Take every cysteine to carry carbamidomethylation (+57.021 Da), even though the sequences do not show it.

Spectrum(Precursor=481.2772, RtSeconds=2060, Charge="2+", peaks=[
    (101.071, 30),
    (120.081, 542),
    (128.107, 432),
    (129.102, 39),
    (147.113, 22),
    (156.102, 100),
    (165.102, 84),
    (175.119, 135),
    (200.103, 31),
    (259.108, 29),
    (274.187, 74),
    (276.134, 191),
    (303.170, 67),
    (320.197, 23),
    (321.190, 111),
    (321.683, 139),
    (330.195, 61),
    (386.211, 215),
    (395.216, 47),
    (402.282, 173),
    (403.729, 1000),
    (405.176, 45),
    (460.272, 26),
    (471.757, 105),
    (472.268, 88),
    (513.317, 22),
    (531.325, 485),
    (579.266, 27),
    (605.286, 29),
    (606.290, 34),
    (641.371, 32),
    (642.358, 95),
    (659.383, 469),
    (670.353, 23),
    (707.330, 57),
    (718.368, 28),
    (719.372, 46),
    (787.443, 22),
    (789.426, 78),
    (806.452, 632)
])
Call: [Acetyl]-IFQEKVR
Estimated confidence: likely
Neutral mass: 960.540 Da
Fragment annotation: 175.12 y1, 274.19 y2, 402.28 y3, 531.33 y4, 659.38 y5, 330.20 y5 2+, 806.45 y6, 403.73 y6 2+, 156.10 b1, 303.17 b2, 513.32 y4-H2O, 641.37 y5-H2O, 642.36 y5-NH3, 321.19 y5-H2O 2+, 321.68 y5-NH3 2+, 789.43 y6-NH3, 395.22 y6-NH3 2+, 670.35 b5-H2O, 128.11 a1, 472.27 precursor-H2O 2+, 276.13 int FQ, 405.18 int FQE, 101.07 imm. Q, 120.08 imm. F

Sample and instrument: The sample: run type: standard; material: synthetic tryptic peptide pool. MS instrument: Orbitrap Fusion ETD | fragmentation: HCD. Origin: chemical peptide synthesis.